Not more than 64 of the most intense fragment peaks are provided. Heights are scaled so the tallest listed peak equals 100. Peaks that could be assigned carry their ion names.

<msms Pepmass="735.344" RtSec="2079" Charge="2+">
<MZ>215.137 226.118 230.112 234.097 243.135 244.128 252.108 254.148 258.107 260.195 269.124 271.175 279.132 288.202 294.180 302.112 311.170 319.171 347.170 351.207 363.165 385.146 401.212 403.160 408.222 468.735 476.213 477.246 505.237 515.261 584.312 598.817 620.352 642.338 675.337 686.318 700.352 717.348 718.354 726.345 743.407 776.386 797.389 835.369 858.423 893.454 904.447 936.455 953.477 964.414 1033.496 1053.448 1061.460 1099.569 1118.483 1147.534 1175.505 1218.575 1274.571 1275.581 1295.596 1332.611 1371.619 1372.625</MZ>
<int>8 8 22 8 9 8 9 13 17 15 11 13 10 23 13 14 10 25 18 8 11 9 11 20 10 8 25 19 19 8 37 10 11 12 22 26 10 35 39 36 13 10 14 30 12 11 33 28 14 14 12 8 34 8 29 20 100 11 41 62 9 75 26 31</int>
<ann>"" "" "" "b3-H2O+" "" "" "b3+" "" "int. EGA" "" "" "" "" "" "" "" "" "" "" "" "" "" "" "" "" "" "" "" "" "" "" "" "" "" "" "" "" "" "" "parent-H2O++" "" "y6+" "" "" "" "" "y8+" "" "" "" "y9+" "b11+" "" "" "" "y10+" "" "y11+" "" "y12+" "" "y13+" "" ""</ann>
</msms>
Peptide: HGGANEGAMEVIER
ID confidence: 99%
Intensity explained: 23%
Backbone bonds with an ion: 8 of 13
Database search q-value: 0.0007

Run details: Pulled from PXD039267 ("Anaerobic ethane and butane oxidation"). Cell pellets washed in PBS, lysed in 5% SDS with DTT, alkylated with iodoacetamide, S-Trap digestion; nanoLC-MS/MS on Q Exactive HF-X; searched against closed MAGs in Proteome Discoverer. Experimental condition: organism: enrichment culture dominated by Candidatus Alkanivorans nitratireducens; material: enrichment culture cells; treatment: butane and nitrate; time: Phase 2 (nitrite reduction after nitrate depletion); setting: anaerobic bioreactor. The digestion used trypsin. The spectra were recorded with HCD fragmentation.